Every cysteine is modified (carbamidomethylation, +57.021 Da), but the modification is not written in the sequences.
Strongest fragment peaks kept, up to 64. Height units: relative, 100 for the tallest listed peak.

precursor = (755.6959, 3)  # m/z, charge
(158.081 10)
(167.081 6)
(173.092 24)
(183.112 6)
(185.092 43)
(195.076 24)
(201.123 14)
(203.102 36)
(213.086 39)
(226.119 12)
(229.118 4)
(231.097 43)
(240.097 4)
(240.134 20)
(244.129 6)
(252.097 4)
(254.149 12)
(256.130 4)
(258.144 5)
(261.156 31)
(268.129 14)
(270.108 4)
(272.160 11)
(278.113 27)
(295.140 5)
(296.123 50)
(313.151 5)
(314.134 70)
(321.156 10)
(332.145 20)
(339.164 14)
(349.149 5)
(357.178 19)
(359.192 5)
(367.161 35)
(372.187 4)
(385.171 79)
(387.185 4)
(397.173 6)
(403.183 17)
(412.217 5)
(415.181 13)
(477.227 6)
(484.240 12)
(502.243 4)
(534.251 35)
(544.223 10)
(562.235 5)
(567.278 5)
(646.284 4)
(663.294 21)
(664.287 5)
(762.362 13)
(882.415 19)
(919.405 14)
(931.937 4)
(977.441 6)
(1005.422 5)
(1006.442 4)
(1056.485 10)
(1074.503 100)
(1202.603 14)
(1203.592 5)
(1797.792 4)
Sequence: ETTAVTETTEKPSQVEGSENK (0.99)
PTMs: none
Molecular formula: C92H153N25O41
Calculated mass: 2264.0656 Da
Explained intensity: 73%
Bond coverage: 12 of 20
Protein: Novel protein (si:ch211-51e12.7, Q5TYZ7)
Location: 10-30
Observed mass: 2264.066 Da
Assigned peaks: {"261.156": "y2+", "477.227": "y4+", "534.251": "y5+", "663.294": "y6+", "762.362": "y7+", "977.441": "y9+", "1074.503": "y10+", "1202.603": "y11+", "882.415": "y16++", "931.937": "y17++", "231.097": "b2+", "332.145": "b3+", "403.183": "b4+", "502.243": "b5+", "244.129": "y2-NH3+", "372.187": "y3-H2O+", "1056.485": "y10-H2O+", "213.086": "b2-H2O+", "314.134": "b3-H2O+", "385.171": "b4-H2O+", "484.240": "b5-H2O+", "203.102": "a2+", "167.081": "internal-PS-H2O", "173.092": "internal-TA", "183.112": "internal-VT-H2O", "185.092": "internal-PS", "201.123": "internal-VT", "229.118": "internal-VE", "240.134": "internal-EK-H2O", "254.149": "internal-TAV-H2O", "258.144": "internal-EK", "272.160": "internal-TAV", "295.140": "internal-PSQ-H2O", "313.151": "internal-PSQ", "339.164": "internal-QVE-H2O", "357.178": "internal-QVE", "359.192": "internal-TEK", "412.217": "internal-PSQV"}

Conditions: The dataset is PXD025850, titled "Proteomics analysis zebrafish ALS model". The sample was taken from Danio rerio. Recorded for this sample: material: whole larvae; time: 6 days post fertilization. The protein sample was treated with trypsin for digestion. The spectra were recorded on Q Exactive.